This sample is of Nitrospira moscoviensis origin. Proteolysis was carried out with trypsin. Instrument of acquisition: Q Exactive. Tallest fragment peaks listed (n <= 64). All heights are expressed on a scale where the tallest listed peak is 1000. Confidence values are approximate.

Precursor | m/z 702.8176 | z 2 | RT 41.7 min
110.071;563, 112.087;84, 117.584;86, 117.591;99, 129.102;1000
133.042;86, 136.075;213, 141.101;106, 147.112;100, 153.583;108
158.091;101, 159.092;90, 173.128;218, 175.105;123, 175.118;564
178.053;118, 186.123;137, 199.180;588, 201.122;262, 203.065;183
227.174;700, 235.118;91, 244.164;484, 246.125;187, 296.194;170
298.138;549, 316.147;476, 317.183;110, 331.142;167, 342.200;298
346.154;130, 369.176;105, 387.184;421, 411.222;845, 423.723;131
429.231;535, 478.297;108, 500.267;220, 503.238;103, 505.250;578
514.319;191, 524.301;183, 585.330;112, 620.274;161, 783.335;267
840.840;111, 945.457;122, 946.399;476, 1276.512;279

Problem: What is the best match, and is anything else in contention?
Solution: KGC(cam)LYYDLGC(cam)R
How sure: confident, 99%

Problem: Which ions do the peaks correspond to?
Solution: y1 175.118; y4 505.250; y5 620.274; y6 783.335; y7 946.399; y10 1276.512; b2 186.123; b3 346.154; y1-NH3 158.091; R-NH3 immonium 112.087; C(cam) immonium 133.042; Y immonium 136.075